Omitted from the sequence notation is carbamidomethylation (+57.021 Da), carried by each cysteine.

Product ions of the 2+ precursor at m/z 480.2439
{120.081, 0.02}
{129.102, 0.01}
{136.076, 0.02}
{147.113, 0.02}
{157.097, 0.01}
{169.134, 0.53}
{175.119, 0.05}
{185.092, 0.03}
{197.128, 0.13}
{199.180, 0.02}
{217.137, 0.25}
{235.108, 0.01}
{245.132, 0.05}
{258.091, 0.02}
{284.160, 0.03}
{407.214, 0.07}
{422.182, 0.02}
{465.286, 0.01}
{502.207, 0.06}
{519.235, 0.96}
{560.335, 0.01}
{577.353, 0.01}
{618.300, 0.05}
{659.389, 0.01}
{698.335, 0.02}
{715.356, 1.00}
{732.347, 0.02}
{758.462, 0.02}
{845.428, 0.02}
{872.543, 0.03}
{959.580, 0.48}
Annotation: y1 175.119; y3 422.182; y4 519.235; y5 618.300; y6 715.356; b2 245.132; b6 698.335; y4-NH3 502.207; a2 217.137; int(PV-CO) 169.134; int(PV) 197.128; int(PC) 258.091
ID: LMPVPCSR
Certainty: near certain
Molecular formula: C40H70N12O11S2; Calculated mass: 958.4728 Da; Share of listed intensity explained: 78%; Backbone bonds with an ion: 6 of 7; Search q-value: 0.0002

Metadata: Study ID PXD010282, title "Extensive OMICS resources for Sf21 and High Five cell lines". Species in the dataset: Spodoptera frugiperda and Trichoplusia ni. Conditions of this sample: strain: High Five; material: cells; extract: tryptic peptides, high pH reversed-phase prefractionated; method: MaxQuant Andromeda peak list, HCD FTMS. Proteins were cut into peptides with trypsin. Processing: isotope clusters collapsed and converted to charge 1; other peaks left as measured.